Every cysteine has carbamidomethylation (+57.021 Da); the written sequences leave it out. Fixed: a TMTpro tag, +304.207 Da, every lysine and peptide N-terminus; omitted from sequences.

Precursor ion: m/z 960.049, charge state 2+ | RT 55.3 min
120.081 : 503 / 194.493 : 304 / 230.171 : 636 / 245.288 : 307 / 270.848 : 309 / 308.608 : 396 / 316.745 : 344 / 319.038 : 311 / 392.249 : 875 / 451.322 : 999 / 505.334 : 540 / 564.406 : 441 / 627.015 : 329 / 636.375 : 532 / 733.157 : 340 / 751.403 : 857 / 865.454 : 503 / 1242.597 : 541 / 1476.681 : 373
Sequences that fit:
* SIMDNFTEIIK, secure
PTMs: only the fixed ones
Theoretical neutral mass: 1918.0731 Da
Protein: Mediator of RNA polymerase II transcription subunit 22 (Med22, Q62276)
Location: 28-38
Protein's organism: Mus musculus
Neutral mass: 1918.083 Da
Order taken from the database: F6-E8
Marked peaks: 451.322 -> y1 | 564.406 -> y2 | 392.249 -> b1 | 505.334 -> b2 | 636.375 -> b3 | 751.403 -> b4 | 865.454 -> b5 | 1242.597 -> b8 | 120.081 -> imm. F

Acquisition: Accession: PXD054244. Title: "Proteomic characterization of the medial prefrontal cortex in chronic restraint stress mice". Source species: Mus musculus. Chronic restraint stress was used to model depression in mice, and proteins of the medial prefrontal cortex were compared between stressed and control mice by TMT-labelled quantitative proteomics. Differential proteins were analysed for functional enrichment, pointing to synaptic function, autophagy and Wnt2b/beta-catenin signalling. Conditions of this sample: material: medial prefrontal cortex. Protein digestion was performed with trypsin. For these measurements the instrument was Orbitrap Fusion Lumos.